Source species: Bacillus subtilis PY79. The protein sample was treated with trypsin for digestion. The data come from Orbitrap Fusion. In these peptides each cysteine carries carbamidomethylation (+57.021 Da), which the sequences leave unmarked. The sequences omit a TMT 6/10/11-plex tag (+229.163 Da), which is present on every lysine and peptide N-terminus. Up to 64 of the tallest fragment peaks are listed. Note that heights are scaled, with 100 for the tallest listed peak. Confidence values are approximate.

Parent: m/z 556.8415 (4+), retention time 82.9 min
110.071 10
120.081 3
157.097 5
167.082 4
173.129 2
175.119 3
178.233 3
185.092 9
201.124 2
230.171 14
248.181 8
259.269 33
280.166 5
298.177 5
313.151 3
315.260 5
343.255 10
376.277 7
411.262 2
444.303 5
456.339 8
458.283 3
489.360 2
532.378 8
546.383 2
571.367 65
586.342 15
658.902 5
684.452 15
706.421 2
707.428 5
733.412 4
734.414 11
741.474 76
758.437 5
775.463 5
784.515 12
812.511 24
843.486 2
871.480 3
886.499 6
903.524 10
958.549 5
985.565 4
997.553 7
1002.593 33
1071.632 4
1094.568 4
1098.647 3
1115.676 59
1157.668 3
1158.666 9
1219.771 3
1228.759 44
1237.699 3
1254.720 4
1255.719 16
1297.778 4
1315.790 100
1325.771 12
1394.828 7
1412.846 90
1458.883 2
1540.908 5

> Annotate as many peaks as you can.
175.12 [y1] | 532.38 [y2] | 775.46 [y4] | 903.52 [y5] | 1002.59 [y6] | 1115.68 [y7] | 1228.76 [y8] | 1315.79 [y9] | 1412.85 [y10] | 1540.91 [y12] | 343.26 [b1] | 456.34 [b2] | 571.37 [b3] | 684.45 [b4] | 741.47 [b5] | 812.51 [b6] | 758.44 [y4-NH3] | 886.50 [y5-NH3] | 985.57 [y6-NH3] | 1098.65 [y7-NH3] | 1297.78 [y9-H2O] | 1394.83 [y10-H2O] | 315.26 [a1] | 784.52 [a6] | 157.10 [internal-PS-CO] | 167.08 [internal-PS-H2O] | 173.13 [internal-SI-CO] | 185.09 [internal-PS] | 201.12 [internal-SI] | 280.17 [internal-PSI-H2O] | 298.18 [internal-PSI] | 313.15 [internal-GAPS] | 411.26 [internal-PSII] | 230.17 [tag ion]

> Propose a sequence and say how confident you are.
LLDLGAPSIIVQNEKR - firm

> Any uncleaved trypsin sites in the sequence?
1 left uncut: after K15.

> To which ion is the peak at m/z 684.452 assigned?
The m/z 684.452 peak is b4, meaning the first 4 residues (LLDL), charge 1+.

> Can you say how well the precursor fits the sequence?
theoretical_mz=556.8412; error=+0.6 ppm.